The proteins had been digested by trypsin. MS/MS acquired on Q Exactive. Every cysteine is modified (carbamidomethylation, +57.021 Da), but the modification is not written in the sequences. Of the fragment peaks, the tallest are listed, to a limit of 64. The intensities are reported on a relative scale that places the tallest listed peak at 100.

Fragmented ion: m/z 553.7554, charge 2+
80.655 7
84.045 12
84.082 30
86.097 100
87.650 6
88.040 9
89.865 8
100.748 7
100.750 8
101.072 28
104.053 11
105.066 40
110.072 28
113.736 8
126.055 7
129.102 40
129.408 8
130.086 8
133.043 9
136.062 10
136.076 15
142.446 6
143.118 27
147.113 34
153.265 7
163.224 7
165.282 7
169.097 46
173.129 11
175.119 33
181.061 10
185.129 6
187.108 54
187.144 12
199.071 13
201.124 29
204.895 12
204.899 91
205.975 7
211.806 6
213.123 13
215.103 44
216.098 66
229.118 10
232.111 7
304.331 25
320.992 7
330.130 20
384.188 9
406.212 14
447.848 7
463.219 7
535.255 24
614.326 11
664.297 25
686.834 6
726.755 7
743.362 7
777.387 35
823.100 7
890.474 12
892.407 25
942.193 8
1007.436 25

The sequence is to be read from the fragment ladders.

A precursor at m/z 553.7554 with charge 2+ means a neutral mass of 1105.496 Da.

y-ion ladder, read starting at the C-terminus, from H2O plus a proton (19.018):
y1 147.113: +128.095 = K
y3 406.212: +259.099 = tentatively C(+57.02) + V, or M + Q, order unknown
y4 535.255: +129.043 = E
y5 664.297: +129.042 = E
y6 777.387: +113.090 = L/I
y7 892.407: +115.020 = D
y8 1007.436: +115.029 = D
Subtracting the last y ion from MH+: 99.07 = V

b ladder, starting at 1.007 for a proton, read from the N-terminus:
b2 215.103: +214.096 = tentatively D + V, order unknown
b3 330.130: +115.027 = D

Sequence with mass gaps: VDDLEE[gap 259.099]K. Read L as L or I.

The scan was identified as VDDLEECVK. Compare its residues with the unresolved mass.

Gap 259.099 -> C(cam)V (259.099)
Peptide mass: 1105.496 Da (calculated).

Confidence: 99%
What each peak is:
86.10: imm L/I
187.11: a2
215.10: b2
129.10: y1-H2O
777.39: y6
147.11: y1
84.08: imm K-NH3
664.30: y5
892.41: y7
1007.44: y8
535.26: y4
330.13: b3
406.21: y3
84.05: imm E-H2O
133.04: imm C(cam)
88.04: imm D
130.09: y1-NH3